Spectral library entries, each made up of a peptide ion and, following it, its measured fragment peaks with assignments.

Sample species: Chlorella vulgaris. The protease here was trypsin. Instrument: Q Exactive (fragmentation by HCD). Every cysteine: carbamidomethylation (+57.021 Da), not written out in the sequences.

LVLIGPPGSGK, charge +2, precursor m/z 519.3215
101.071 8
102.055 8
110.071 13
120.081 23
127.087 10 internal GP-CO
129.102 44 y1-H2O
130.086 23 y1-NH3
133.086 44
136.076 11
143.118 11
145.097 20
147.113 37 y1
155.081 13 internal GP
173.092 8
175.119 11
177.113 12
185.165 77 a2
197.128 8
199.050 19
199.180 30 internal LI-CO
213.159 88 b2
215.140 8
227.175 10 internal LI
248.160 9
260.196 24
299.061 16
326.243 26 b3
414.198 8
445.241 19 y5
478.250 10
487.732 7
501.729 19
542.293 50 y6
581.301 8 y7-H2O
599.314 100 y7
628.236 11
712.400 30 y8
743.261 21
825.481 34 y9
976.568 9
Match confidence: 0.99

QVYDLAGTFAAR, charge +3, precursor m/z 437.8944
101.071 15 a1
120.081 100 immonium F
127.087 86
129.102 26
136.076 88 immonium Y
147.113 18
157.076 31
158.092 21 y1-NH3
175.119 57 y1
182.129 21
183.113 50
184.073 36
185.071 30
200.139 31 a2
201.123 25
228.134 17 b2
240.171 19
246.157 19 y2
251.067 17
260.197 16
270.160 21
279.097 30 internal YD
288.170 35
302.663 22 y6-H2O^2+
317.193 73 y3
353.165 16
355.686 34
428.755 18
464.261 70 y4
488.213 49 b4-H2O
489.206 24
506.224 21 b4
559.356 83
565.311 17 y5
601.299 18 b5-H2O
604.320 40 y6-H2O
606.363 17
622.330 50 y6
672.440 26
675.356 41 y7-H2O
Match confidence: 0.99

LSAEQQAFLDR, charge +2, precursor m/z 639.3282
101.071 20 immonium Q
102.055 16 immonium E
120.081 12 immonium F
129.066 13
131.081 22 internal SA-CO
159.077 26 internal SA
173.092 19 internal AE-CO
173.128 43 a2
175.119 84 y1
183.113 60 b2-H2O
201.087 33 internal AE
201.123 45 b2
240.098 30 internal EQ-H2O
254.150 59 b3-H2O
257.125 13 internal QQ
258.108 16 internal EQ
272.160 8 b3
288.119 19 internal SAE
290.146 34 y2
311.135 16 internal AEQ-H2O
329.145 10 internal AEQ
368.156 13
373.206 10 a4
401.204 13 b4
403.230 46 y3
416.177 9 internal SAEQ
430.225 19 y7-H2O^2+
550.299 68 y4
617.333 8
621.335 100 y5
732.372 18 y6-NH3
749.393 89 y6
860.426 36 y7-NH3
877.452 87 y7
960.510 9
988.482 12 y8-H2O
1006.495 49 y8
1077.533 64 y9
1147.547 9 y10-NH3
1164.562 44 y10
Match confidence: 0.99